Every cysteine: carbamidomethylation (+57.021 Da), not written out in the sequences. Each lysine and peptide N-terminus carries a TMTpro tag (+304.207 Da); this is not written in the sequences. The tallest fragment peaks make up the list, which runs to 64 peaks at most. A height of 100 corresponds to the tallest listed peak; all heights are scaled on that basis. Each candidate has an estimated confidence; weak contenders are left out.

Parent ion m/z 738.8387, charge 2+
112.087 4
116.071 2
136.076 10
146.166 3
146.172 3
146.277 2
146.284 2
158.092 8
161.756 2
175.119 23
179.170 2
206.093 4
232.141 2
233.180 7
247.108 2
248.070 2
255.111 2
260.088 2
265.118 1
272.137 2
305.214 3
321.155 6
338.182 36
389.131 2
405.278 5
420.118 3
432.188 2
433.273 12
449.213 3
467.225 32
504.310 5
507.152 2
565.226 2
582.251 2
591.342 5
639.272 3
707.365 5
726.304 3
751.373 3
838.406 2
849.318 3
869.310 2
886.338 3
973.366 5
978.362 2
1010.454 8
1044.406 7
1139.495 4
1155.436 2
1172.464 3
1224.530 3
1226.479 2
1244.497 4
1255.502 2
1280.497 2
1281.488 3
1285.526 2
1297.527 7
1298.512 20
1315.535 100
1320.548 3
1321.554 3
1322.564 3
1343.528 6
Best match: QASCSGDEYR (firm, 99%)
Mods: only the fixed ones
Monoisotopic mass: 1475.6635 Da
Intensity explained: 49%
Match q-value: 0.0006
Taxon: Homo sapiens
Peak labels:
112.087 4 imm. R-NH3
116.071 2 unknown
136.076 10 imm. Y
146.166 3 unknown
146.172 3 unknown
146.277 2 unknown
146.284 2 unknown
158.092 8 y1-NH3
161.756 2 unknown
175.119 23 y1
179.170 2 unknown
206.093 4 unknown
232.141 2 unknown
233.180 7 unknown
247.108 2 unknown
248.070 2 int(SC)
255.111 2 unknown
260.088 2 int(SGD)
265.118 1 unknown
272.137 2 unknown
305.214 3 tag ion
321.155 6 y2-NH3
338.182 36 y2
389.131 2 int(SGDE)
405.278 5 a1
420.118 3 int(CSGD)
432.188 2 unknown
433.273 12 b1
449.213 3 y3-H2O
467.225 32 y3
504.310 5 b2
507.152 2 unknown
565.226 2 y4-NH3
582.251 2 y4
591.342 5 b3
639.272 3 y5
707.365 5 unknown
726.304 3 y6
751.373 3 b4
838.406 2 b5
849.318 3 unknown
869.310 2 y7-NH3
886.338 3 y7
973.366 5 y8
978.362 2 unknown
1010.454 8 b7
1044.406 7 y9
1139.495 4 b8
1155.436 2 unknown
1172.464 3 unknown
1224.530 3 unknown
1226.479 2 unknown
1244.497 4 unknown
1255.502 2 unknown
1280.497 2 unknown
1281.488 3 unknown
1285.526 2 b9-NH3
1297.527 7 unknown
1298.512 20 unknown
1315.535 100 unknown
1320.548 3 unknown
1321.554 3 unknown
1322.564 3 unknown
1343.528 6 unknown

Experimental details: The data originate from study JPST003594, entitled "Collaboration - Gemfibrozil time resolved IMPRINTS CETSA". The sample analysed here came from Homo sapiens. Conditions of this sample: strain: PC3; fraction: 18. Digestion enzyme: trypsin. Acquisition details: instrument Q Exactive, fragmentation HCD.